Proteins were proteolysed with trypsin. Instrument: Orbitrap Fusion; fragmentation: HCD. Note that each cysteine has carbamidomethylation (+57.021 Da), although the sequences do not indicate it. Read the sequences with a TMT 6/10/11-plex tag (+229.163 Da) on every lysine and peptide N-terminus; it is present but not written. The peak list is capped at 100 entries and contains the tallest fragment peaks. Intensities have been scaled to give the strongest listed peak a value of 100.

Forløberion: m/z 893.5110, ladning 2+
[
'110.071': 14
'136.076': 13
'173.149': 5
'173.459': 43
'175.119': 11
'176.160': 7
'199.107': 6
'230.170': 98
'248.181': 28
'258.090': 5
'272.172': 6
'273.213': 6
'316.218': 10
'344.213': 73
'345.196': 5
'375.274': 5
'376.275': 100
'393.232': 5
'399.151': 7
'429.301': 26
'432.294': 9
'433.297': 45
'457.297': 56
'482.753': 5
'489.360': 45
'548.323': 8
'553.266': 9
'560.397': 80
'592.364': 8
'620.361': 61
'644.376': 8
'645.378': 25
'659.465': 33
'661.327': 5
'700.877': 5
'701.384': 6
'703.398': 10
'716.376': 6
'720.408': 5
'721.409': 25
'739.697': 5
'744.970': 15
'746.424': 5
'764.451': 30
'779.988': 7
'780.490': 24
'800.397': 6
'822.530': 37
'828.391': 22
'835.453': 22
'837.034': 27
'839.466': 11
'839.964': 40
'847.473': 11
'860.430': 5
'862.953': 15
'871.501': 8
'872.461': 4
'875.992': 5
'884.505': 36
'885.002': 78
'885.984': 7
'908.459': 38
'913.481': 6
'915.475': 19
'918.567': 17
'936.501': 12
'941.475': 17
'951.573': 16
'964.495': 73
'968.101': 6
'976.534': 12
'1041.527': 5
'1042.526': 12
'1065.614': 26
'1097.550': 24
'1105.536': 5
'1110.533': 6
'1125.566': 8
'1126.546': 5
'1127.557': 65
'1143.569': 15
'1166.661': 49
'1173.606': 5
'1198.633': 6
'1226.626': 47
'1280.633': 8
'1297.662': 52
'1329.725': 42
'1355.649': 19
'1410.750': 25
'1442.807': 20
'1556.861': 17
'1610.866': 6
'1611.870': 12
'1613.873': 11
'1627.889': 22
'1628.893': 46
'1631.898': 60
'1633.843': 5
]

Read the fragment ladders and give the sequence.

For the precursor at m/z 893.5110 in charge state 2+, the neutral mass is 1785.007 Da.

y ladder from the C-terminus, baseline water + proton = 19.018:
y1 376.275: +357.257 = K(+229.16)
y2 489.360: +113.085 = L/I
y3 560.397: +71.037 = A
y4 659.465: +99.068 = V
y5 822.530: +163.065 = Y
y6 951.573: +129.043 = E
y7 1065.614: +114.041 = N
y8 1166.661: +101.047 = T
y9 1329.725: +163.064 = Y
y10 1442.807: +113.082 = L/I
Whole peptide (MH+) minus the last y ion: 343.21 = N with the terminal +229.16

The b series goes from the N-terminus, and its starting value is a proton (1.007):
b1 344.213: +343.206 = N with the terminal +229.16
b2 457.297: +113.084 = L/I
b3 620.361: +163.064 = Y
b4 721.409: +101.048 = T
b5 835.453: +114.044 = N
b6 964.495: +129.042 = E
b7 1127.557: +163.062 = Y
b8 1226.626: +99.069 = V
b9 1297.662: +71.036 = A
b10 1410.750: +113.088 = L/I
The gap from the last b ion to the whole peptide (MH+, less water) is 357.25, which corresponds to K(+229.16)

The matched peptide is NLYTNEYVAIK, calculated mass 1785.008 Da. The steps do not tell L from I, so the letters chosen there are not shown by the ladders.

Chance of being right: 99%
Ion assignments: 376.28 (y(1)), 489.36 (y(2)), 560.40 (y(3)), 659.47 (y(4)), 822.53 (y(5)), 951.57 (y(6)), 1065.61 (y(7)), 1166.66 (y(8)), 1329.73 (y(9)), 1442.81 (y(10)), 344.21 (b(1)), 457.30 (b(2)), 620.36 (b(3)), 721.41 (b(4)), 835.45 (b(5)), 964.50 (b(6)), 1127.56 (b(7)), 1226.63 (b(8)), 1297.66 (b(9)), 1410.75 (b(10)), 703.40 (b(4)-H2O), 1110.53 (b(7)-NH3), 1280.63 (b(9)-NH3), 316.22 (a(1)), 429.30 (a(2)), 592.36 (a(3)), 936.50 (a(6)), 1198.63 (a(8)), 884.51 (precursor-H2O++), 885.00 (precursor-NH3++), 136.08 (immonium Y), 230.17 (cleaved tag)